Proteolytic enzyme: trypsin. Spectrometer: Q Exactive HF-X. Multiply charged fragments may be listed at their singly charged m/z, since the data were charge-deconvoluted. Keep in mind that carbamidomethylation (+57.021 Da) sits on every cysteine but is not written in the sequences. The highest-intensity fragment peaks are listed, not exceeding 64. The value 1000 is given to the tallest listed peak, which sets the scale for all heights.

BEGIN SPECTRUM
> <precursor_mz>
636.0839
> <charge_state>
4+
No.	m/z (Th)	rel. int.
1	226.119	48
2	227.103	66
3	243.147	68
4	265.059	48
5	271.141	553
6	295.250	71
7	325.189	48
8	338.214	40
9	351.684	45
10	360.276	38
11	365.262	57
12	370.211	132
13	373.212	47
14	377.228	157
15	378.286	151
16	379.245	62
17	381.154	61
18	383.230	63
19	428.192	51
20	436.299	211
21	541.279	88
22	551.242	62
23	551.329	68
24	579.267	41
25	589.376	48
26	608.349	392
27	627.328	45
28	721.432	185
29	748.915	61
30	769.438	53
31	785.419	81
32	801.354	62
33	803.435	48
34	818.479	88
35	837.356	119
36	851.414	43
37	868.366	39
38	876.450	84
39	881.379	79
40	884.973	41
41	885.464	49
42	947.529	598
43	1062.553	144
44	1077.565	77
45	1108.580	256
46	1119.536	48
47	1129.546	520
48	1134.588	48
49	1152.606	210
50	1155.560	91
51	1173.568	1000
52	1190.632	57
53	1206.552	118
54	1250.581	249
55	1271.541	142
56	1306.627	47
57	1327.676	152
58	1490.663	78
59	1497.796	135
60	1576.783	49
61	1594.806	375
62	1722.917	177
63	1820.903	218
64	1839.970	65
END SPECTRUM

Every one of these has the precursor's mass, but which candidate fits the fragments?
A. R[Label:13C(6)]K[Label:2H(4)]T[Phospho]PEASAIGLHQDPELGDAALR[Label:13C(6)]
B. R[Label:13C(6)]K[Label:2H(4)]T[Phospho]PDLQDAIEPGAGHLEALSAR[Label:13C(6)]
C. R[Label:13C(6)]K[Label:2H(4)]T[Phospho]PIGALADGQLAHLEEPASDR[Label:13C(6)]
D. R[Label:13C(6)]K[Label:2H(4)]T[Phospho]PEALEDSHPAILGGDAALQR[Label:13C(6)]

A; R[Label:13C(6)]K[Label:2H(4)]T[Phospho]PEASAIGLHQDPELGDAALR[Label:13C(6)]. b and y ions matched in the spectrum: 15 for A, 3 for B, 1 for C and 4 for D.

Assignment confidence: 99%
Peak annotations:
227.103 int(PE)
295.250 b2
338.214 b6-H3PO4²⁺
351.684 b5²⁺
365.262 y3
378.286 b3-H3PO4
381.154 int(HQD)
436.299 y4
551.329 y5
608.349 y6
721.432 y7
748.915 b14-H3PO4²⁺
876.450 y17-NH3²⁺
884.973 y17²⁺
947.529 y9
1062.553 y10
1327.676 y12
1497.796 y14
1576.783 b14-H2O
1594.806 b14
1722.917 b16-H3PO4
1820.903 b16
1839.970 y18